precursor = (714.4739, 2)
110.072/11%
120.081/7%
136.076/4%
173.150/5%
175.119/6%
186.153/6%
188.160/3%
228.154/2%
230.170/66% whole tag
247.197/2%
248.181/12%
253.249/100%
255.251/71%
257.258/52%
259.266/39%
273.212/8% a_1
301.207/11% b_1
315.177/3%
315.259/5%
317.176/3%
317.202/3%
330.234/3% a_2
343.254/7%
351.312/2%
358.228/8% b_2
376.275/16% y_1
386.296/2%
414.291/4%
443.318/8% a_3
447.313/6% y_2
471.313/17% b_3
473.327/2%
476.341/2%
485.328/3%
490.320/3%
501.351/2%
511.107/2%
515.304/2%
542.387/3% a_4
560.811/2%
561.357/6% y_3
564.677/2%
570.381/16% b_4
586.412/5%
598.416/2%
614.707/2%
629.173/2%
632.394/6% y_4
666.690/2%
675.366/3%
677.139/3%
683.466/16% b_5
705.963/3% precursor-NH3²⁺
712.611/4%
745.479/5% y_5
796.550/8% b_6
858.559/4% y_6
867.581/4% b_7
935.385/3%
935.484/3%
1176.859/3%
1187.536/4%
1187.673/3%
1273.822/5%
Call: [TMT6plex]-AGLVLLANAK[TMT6plex]
Probability: 99%
Modified residues: a TMT 6/10/11-plex tag on the N-terminus and a TMT 6/10/11-plex tag on K10
Bonds covered: 9 of 9
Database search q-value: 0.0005

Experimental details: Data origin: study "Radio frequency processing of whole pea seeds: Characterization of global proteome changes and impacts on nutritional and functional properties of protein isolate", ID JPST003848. The sample originates from Lathyrus oleraceus subsp. oleraceus. Sample details: material: seed protein isolate. Digestion protease: trypsin. Note that the instrument was Q Exactive.